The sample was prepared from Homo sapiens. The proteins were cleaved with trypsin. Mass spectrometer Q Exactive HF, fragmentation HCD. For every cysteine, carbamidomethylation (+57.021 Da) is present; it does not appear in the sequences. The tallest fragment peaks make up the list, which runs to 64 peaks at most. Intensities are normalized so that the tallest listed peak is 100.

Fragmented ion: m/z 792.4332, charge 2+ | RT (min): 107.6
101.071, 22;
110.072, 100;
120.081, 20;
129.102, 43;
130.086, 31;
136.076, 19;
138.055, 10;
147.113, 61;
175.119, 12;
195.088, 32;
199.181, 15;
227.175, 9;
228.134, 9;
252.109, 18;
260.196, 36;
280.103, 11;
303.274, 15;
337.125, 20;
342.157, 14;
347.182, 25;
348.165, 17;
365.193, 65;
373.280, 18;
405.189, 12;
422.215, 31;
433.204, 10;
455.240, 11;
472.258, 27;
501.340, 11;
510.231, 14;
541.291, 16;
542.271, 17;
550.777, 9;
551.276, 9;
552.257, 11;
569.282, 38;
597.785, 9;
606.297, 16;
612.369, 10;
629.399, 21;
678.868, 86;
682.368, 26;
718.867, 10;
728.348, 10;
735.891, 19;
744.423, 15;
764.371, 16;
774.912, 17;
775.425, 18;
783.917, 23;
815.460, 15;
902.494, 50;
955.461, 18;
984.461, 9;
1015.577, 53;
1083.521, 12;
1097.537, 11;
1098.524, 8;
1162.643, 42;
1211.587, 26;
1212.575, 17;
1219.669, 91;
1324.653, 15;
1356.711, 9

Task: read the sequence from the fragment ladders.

The precursor ion at m/z 792.4332 carries charge 2+, so its neutral mass is 1582.852 Da.

y ions in order from the C-terminus, measured from water plus a proton (19.018):
y1 147.113: +128.095 = K
y2 260.196: +113.083 = L/I
y3 373.280: +113.084 = L/I
y4 501.340: +128.060 = Q
y5 629.399: +128.059 = Q
y6 744.423: +115.024 = D
y7 815.460: +71.037 = A
y8 902.494: +87.034 = S
y9 1015.577: +113.083 = L/I
y10 1162.643: +147.066 = F
y11 1219.669: +57.026 = G
y12 1356.711: +137.042 = H
End of the y ladder to MH+: 227.15 = a gap that may be A + R, or K + V (this step gives no order)

b series, read from the N-terminus, starting from a proton (1.007):
b2 228.134: +227.127 = a gap that may be A + R, or L/I + N, or Q + V (this step gives no order)
b3 365.193: +137.059 = H
b4 422.215: +57.022 = G
b5 569.282: +147.067 = F
b6 682.368: +113.086 = L/I
b? 955.461: +273.093 = a gap that may be S + W (this step gives no order)
b? 1083.521: +128.060 = Q
b? 1211.587: +128.066 = Q
b? 1324.653: +113.066 = L/I
From: last b ion; to: whole peptide (MH+ - H2O); difference: 241.20 = a gap that may be K + L/I (this step gives no order)

Combined: <227.127>HGFLSADQQLLK. These steps give only the mass of each gap. I and L are not distinguished.

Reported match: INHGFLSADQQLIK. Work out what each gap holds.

IN accounts for the 227.127 gap (calc. 227.127).
Peptide mass: 1582.847 Da (calculated).

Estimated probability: 99%
Assignments:
101.071 → imm Q
110.072 → imm H
120.081 → imm F
129.102 → y1-H2O
130.086 → y1-NH3
147.113 → y1
195.088 → int. HG
199.181 → int. LI-CO
227.175 → int. LI
228.134 → b2
252.109 → int. NH
260.196 → y2
342.157 → int. HGF
347.182 → b3-H2O
348.165 → b3-NH3
365.193 → b3
373.280 → y3
405.189 → b4-NH3
422.215 → b4
455.240 → int. HGFL
501.340 → y4
541.291 → a5
542.271 → b10++
551.276 → b5-H2O
552.257 → b5-NH3
569.282 → b5
597.785 → b11-NH3++
606.297 → b11++
612.369 → y5-NH3
629.399 → y5
678.868 → y12++
682.368 → b6
735.891 → y13++
744.423 → y6
783.917 → parent-NH3++
815.460 → y7
902.494 → y8
955.461 → b9
1015.577 → y9
1083.521 → b10
1162.643 → y10
1211.587 → b11
1219.669 → y11
1324.653 → b12
1356.711 → y12